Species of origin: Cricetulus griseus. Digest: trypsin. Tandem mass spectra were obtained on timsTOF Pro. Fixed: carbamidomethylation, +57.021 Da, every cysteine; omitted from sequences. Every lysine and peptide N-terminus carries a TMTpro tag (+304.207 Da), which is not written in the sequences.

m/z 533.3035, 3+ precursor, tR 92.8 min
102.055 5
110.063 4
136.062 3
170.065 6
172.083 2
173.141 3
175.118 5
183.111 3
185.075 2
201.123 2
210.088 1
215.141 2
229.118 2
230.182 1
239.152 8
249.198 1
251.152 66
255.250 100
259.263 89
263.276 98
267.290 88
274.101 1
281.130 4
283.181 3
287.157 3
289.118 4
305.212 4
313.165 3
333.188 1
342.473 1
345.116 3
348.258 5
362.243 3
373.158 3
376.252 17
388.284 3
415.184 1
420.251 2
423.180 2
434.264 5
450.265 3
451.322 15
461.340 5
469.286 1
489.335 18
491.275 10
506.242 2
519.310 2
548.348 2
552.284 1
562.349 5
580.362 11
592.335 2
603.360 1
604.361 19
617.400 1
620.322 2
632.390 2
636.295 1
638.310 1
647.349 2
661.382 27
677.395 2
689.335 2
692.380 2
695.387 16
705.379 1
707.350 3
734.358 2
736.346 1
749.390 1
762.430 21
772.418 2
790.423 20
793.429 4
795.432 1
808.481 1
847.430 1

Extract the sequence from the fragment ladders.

Since the precursor at m/z 533.3035 has charge 3+, its neutral mass is 1596.889 Da.

y series, read from the C-terminus, starting from water plus a proton (19.018):
y1 451.322: +432.304 = K(+304.21)
y2 580.362: +129.040 = E
y3 695.387: +115.025 = D
y4 808.481: +113.094 = L/I
Interval from the last y ion to the full peptide (MH+): 789.41 = a gap, not read here

b series (read from the N-terminus; start 1.007, a proton):
b1 376.252: +375.245 = A with the terminal +304.21
b2 489.335: +113.083 = L/I
b3 604.361: +115.026 = D
b4 661.382: +57.021 = G
b5 790.423: +129.041 = E

The spectrum is assigned to ALDGELDEK, calculated mass 1596.886 Da. Caveat: nothing in these steps tells L from I.

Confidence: 99%
Marked peaks: 451.322: y1 | 580.362: y2 | 695.387: y3 | 808.481: y4 | 376.252: b1 | 489.335: b2 | 604.361: b3 | 661.382: b4 | 790.423: b5 | 562.349: y2-H2O | 772.418: b5-H2O | 348.258: a1 | 461.340: a2 | 762.430: a5 | 415.184: internal LDGE | 102.055: imm E | 305.212: tag ion